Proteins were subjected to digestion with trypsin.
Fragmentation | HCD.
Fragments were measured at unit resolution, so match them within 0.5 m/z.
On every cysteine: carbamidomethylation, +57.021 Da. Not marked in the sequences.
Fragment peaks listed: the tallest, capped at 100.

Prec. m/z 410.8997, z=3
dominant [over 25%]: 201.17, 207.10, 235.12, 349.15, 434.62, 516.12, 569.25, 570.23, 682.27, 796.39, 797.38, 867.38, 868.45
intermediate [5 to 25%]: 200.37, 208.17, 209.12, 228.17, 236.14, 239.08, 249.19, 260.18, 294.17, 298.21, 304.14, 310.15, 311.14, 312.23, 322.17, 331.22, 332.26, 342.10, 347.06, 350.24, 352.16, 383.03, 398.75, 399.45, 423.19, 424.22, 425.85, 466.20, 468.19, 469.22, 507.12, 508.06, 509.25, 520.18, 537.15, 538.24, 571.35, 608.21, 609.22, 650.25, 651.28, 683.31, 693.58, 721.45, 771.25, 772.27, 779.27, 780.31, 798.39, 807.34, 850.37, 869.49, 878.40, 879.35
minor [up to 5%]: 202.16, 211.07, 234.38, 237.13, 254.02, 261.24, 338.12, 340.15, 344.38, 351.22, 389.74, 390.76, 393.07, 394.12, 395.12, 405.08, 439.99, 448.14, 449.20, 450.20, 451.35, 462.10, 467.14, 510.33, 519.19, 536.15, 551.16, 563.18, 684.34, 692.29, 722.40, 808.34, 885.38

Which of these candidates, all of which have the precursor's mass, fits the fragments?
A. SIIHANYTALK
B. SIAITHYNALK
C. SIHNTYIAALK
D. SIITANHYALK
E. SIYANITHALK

The answer is E, SIYANITHALK. b and y ions matched to peaks: 9 for A, 8 for B, 8 for C, 4 for D and 13 for E.

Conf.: near certain
Interpreted peaks:
796.39,y7
569.25,y5
235.12,y4^2
434.62,y8^2
516.12,y9^2
682.27,y6
201.17,b2
867.38,y8
468.19,y4
331.22,y3
398.75,y7^2
260.18,y2